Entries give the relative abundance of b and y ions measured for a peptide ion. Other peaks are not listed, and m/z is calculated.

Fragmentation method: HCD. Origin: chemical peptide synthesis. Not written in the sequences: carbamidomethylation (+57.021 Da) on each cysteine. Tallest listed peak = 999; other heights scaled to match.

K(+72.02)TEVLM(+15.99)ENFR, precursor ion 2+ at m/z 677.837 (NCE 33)
175.12 = 415 y1, 302.17 = 661 b2,
322.19 = 84 b5^2, 322.19 = 84 y2,
413.20 = 494 y6^2, 431.21 = 672 b3,
436.23 = 213 y3, 530.28 = 153 b4,
565.27 = 282 y4, 643.37 = 15 b5,
712.31 = 456 y5, 790.40 = 13 b6,
825.39 = 819 y6, 924.46 = 506 y7,
1053.50 = 999 y8, 1154.55 = 550 y9

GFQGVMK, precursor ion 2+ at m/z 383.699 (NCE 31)
147.11 = 653 y1, 205.10 = 479 b2,
278.15 = 622 y2, 281.65 = 39 y5^2,
333.16 = 51 b3, 355.19 = 70 y6^2,
377.22 = 93 y3, 390.18 = 32 b4,
434.24 = 960 y4, 489.25 = 29 b5,
562.30 = 999 y5, 620.29 = 36 b6,
709.37 = 4 y6

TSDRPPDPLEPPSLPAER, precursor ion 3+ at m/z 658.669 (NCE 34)
175.12 = 384 y1, 189.09 = 25 b2,
236.63 = 23 y4^2, 385.18 = 30 b7^2,
385.21 = 370 y7^2, 433.70 = 113 b8^2,
433.74 = 999 y8^2, 460.22 = 141 b4,
472.25 = 330 y4, 490.25 = 38 b9^2,
554.77 = 61 b10^2, 585.34 = 103 y5,
603.29 = 30 b11^2, 672.37 = 264 y6,
769.35 = 839 b7, 769.42 = 783 y7,
866.40 = 59 b8, 866.47 = 940 y8,
979.48 = 171 b9, 995.52 = 85 y9,
1108.53 = 570 b10

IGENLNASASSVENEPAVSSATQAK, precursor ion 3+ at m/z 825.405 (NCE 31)
147.11 = 999 y1, 171.11 = 24 b2,
218.15 = 11 y2, 300.16 = 31 b3,
346.21 = 6 y3, 396.22 = 16 y8^2,
414.20 = 113 b4, 480.26 = 201 y10^2,
518.29 = 75 y5, 527.28 = 208 b5,
605.33 = 146 y6, 692.36 = 493 y7,
712.36 = 109 b7, 715.86 = 16 y14^2,
791.43 = 213 y8, 799.39 = 37 b8,
862.46 = 69 y9, 957.46 = 37 b10,
959.52 = 684 y10, 974.47 = 35 y20^2,
1044.50 = 22 b11, 1088.56 = 23 y11,
1143.56 = 5 b12, 1202.60 = 86 y12,
1272.61 = 18 b13, 1331.64 = 68 y13

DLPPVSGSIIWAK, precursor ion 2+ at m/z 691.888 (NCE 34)
147.11 = 148 y1, 218.15 = 136 y2,
229.12 = 75 b2, 326.17 = 16 b3,
404.23 = 136 y3, 517.31 = 53 y4,
529.31 = 221 y10^2, 577.83 = 999 y11^2,
630.40 = 9 y5, 717.43 = 14 y6,
753.38 = 6 b8, 774.45 = 55 y7,
861.48 = 267 y8, 960.55 = 109 y9,
1057.60 = 334 y10, 1154.66 = 84 y11